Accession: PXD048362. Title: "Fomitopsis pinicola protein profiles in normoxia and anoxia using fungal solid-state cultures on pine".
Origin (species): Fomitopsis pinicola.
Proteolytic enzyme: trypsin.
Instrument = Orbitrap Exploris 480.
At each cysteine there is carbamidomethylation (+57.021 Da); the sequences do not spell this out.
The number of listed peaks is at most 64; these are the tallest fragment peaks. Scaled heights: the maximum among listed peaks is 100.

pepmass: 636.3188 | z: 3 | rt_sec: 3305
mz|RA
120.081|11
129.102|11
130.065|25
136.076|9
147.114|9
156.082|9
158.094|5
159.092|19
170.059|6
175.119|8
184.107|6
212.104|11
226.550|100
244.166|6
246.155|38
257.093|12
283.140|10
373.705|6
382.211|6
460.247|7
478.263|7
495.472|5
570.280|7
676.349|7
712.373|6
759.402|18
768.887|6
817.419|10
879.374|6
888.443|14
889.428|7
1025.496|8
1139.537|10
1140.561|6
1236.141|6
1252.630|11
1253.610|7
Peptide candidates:
  WSPNAVINHEGEIVDAR, near certain
Modified residues: none
Formula: C83H127N25O27
Calculated monoisotopic mass: 1905.9333 Da
Share of listed intensity explained: 39%
Bond coverage: 11 of 16
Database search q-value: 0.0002
From protein: methionine--tRNA ligase (FOMPIDRAFT_101352, S8F2C8)
Location: 240-256
Neutral mass: 1905.935 Da
Peak labels:
- y1-NH3, 158.094
- immonium W, 159.092
- y1, 175.119
- y2, 246.155
- internal PNA, 283.140
- y4, 460.247
- y10^2, 570.280
- y12^2, 676.349
- y7, 759.402
- y14^2, 768.887
- y15^2, 817.419
- y8, 888.443
- y9, 1025.496
- y10, 1139.537
- y11, 1252.630